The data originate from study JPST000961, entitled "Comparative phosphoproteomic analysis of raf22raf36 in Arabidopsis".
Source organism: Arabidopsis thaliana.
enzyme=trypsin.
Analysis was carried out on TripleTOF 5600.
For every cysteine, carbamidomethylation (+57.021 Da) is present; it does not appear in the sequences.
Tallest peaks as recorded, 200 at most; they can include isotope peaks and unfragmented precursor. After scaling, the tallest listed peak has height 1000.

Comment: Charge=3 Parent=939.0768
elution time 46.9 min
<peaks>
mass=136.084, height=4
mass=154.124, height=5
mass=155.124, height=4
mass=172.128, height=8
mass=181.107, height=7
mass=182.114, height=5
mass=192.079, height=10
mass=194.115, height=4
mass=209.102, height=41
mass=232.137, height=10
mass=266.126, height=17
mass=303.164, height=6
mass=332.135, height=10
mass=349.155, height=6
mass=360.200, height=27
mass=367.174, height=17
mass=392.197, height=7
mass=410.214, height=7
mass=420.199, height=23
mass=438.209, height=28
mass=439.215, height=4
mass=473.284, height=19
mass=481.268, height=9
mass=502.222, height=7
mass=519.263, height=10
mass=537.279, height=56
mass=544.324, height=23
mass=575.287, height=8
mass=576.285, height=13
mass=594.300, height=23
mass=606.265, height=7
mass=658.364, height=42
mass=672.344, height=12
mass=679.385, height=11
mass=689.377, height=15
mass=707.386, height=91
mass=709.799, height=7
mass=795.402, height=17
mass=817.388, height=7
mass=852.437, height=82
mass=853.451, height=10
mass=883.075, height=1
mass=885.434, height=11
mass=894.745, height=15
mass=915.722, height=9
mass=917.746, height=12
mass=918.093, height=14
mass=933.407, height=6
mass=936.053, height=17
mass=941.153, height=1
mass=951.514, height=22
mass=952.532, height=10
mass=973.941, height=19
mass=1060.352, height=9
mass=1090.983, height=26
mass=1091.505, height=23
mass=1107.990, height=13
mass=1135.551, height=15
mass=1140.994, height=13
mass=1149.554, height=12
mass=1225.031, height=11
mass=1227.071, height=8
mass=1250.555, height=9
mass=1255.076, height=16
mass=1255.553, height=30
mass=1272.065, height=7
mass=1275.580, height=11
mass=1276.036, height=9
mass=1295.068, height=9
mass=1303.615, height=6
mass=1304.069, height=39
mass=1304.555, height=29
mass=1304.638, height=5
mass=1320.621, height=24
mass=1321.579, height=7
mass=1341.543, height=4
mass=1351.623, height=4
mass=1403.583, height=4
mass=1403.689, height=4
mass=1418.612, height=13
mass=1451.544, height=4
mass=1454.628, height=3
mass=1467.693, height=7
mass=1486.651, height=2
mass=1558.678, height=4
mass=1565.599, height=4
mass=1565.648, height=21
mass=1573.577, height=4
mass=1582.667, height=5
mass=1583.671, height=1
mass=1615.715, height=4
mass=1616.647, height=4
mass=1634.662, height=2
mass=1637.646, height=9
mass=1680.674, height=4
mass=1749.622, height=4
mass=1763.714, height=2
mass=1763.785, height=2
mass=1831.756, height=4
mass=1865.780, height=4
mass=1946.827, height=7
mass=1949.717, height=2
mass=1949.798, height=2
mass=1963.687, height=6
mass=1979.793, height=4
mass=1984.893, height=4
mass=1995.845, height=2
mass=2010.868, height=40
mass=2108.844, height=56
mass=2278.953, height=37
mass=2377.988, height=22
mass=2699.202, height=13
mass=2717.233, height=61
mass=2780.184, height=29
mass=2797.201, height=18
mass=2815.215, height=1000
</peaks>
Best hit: AHGTAVGLPSEDDM[Oxidation]GNS[Phospho]EVGHNALGAGR (0.98)
PTMs: oxidation on M14 and phosphorylation on S17 | Monoisotopic mass: 2814.2028 Da | Precursor error: +2.0 ppm | Matched intensity: 74% | Backbone bonds with an ion: 18 of 27 | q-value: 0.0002 | Neutral mass: 2814.209 Da | Order taken from the database: A1-H2, P9-D12, N16-E18, G20-H21, G25-A26, G27-R28
Peak identities: y2 +GR 232.137 | y4 +GA 360.200 | y5 +L 473.284 | y6 +A 544.324 | y7 +N 658.364 | y9 +GH 852.437 | y10 +V 951.514 | y14 1418.612 | y15 +M[Oxidation] 1565.648 | y16 +D 1680.674 | y20 2108.844 | y22 +GL 2278.953 | y23 +V 2377.988 | y24++ +A 1225.031 | y26++ +GT 1304.069 | b2 +AH 209.102 | b3 +G 266.126 | b4 +T 367.174 | b5 +A 438.209 | b6 +V 537.279 | b7 +G 594.300 | b8 +L 707.386 | b12 1135.551 | b13 +D 1250.555 | b15 +M[Oxidation]G 1454.628 | y12-H3PO4++ 575.287 | y15-H3PO4 1467.693 | y20-H3PO4 2010.868 | y22-H3PO4++ 1090.983 | y26-H3PO4++ 1255.076 | y26-H2O++ 1295.068 | b5-H2O 420.199 | b6-H2O 519.263 | b7-H2O 576.285 | b8-H2O 689.377 | b19-H3PO4 1865.780 | b27-H3PO4++ 1272.065 | a2 181.107 | a5 410.214 | p-CH4SO+++ 917.746 | p-NH3+++ 933.407 | p 2815.215 | b5 isotope 439.215